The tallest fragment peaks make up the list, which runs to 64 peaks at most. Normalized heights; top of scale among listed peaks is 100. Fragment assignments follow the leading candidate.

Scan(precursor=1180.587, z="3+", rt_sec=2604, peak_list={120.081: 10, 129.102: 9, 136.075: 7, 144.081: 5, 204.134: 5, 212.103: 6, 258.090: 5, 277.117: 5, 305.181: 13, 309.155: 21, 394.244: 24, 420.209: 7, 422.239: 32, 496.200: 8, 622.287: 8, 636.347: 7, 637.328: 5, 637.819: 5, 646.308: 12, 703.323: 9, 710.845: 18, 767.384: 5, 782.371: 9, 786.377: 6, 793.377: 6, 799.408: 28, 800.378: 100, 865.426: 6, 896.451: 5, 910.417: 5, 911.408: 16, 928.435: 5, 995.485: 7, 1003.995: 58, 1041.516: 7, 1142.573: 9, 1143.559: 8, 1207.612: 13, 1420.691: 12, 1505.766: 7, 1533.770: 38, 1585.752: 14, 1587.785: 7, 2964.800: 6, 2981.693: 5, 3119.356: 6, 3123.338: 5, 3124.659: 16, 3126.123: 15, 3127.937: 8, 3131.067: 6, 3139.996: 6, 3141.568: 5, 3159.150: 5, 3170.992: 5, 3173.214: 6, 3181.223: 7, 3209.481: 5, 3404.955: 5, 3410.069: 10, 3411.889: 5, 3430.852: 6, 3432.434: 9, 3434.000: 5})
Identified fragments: y2+ +GK 204.134; y3+ +T 305.181; y4+ +D 420.209; y6+ +PE 646.308; y7+ +G 703.323; y8+ +P 800.378; y9+ +Q 928.435; y10+ +L 1041.516; y11+ +T 1142.573; y15+ 1585.752; y15++ 793.377; y19++ 1003.995; b6+ 636.347; b7+ +Y 799.408; b8+ +P 896.451; b12+ 1420.691; b12++ 710.845; b13+ +I 1533.770; b13++ 767.384; y1-H2O+ 129.102; y9-H2O+ 910.417; y9-NH3+ 911.408; y19-NH3++ 995.485; b11-H2O++ 637.328; b11-NH3++ 637.819; a13+ 1505.766; internal-PN 212.103; internal-PC[Carbamidomethyl] 258.090; internal-FE 277.117; internal-PPN 309.155; internal-IPPN 422.239; internal-PGPED 496.200; internal-PFTFE 622.287; imm(F) 120.081; imm(Y) 136.075
Proposed sequence: KLGEHAYPFTFEIPPNLPC[Carbamidomethyl]SVTLQPGPEDTGK
P(correct): 0.90
Modifications: carbamidomethylation on C19
Share of listed intensity explained: 70%
Order not fixed by the main ion series: K1-A6, F9-E12, P14-L17, P18-V21, P27-E28, G31-K32

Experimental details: This sample is of Homo sapiens origin. Sample conditions: run type: fraction series; strain: MHCC97H; material: cells; health: hepatocellular carcinoma; method: Q Exactive, data-dependent LC-MS/MS. Fragmentation technique: HCD.